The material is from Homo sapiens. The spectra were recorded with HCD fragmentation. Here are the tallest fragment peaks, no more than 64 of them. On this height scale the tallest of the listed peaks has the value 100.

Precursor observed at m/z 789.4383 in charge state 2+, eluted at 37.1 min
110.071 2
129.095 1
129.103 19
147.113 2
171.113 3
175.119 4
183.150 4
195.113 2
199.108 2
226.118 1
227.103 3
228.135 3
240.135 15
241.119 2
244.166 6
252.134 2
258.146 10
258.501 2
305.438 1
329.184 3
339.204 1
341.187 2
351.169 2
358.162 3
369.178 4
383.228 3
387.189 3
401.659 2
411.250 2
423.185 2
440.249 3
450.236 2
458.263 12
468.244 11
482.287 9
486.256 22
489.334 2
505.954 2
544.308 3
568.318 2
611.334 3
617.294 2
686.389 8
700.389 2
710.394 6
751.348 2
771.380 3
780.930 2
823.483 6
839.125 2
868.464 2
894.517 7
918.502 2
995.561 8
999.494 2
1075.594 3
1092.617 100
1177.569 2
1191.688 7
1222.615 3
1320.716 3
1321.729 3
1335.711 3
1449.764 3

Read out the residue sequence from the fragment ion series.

A neutral mass of 1576.862 Da follows from the precursor at m/z 789.4383 with charge 2+.

Stepping through the y ions from the C-terminus, beginning from water plus a proton (19.018):
y1 175.119: +156.101 = R
y3 411.250: +236.131 = tentatively H + V, order unknown
y4 482.287: +71.037 = A
y5 611.334: +129.047 = E
y6 710.394: +99.060 = V
y7 823.483: +113.089 = L/I
y8 894.517: +71.034 = A
y9 995.561: +101.044 = T
y10 1092.617: +97.056 = P
y11 1191.688: +99.071 = V
y12 1320.716: +129.028 = E
y13 1449.764: +129.048 = E
How far from the last y ion to MH+? 128.11 = K

b ladder as read from the N-terminus, with a proton (1.007) as the base:
b2 258.146: +257.139 = tentatively E + K, or R + T, order unknown
b3 387.189: +129.043 = E
b4 486.256: +99.067 = V
b ion 868.464: +382.208 = an unassigned stretch

These singly charged ions give only part of the sequence: KEEVPTALVEA<236.131>R. Each L may be isoleucine.

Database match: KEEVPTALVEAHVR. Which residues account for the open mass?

Gap 236.131 -> HV (236.127)
Calculated mass 1576.857 Da; observed 1576.862 Da.

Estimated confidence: 99%
Fragment assignments:
1092.617  y10
486.256  b4
240.135  b2-H2O
458.263  a4
468.244  b4-H2O
258.146  b2
482.287  y4
995.561  y9
1191.688  y11
894.517  y8
823.483  y7
710.394  y6
369.178  b3-H2O
175.119  y1
1075.594  y10-NH3
611.334  y5
1449.764  y13
1321.729  y12 M+1
358.162  internal EEV
383.228  internal PTAL
1320.716  y12
387.189  b3
171.113  internal PT-CO
780.930  precursor-NH3^2
241.119  b2-NH3
110.071  immonium H
199.108  internal PT
868.464  b8
411.250  y3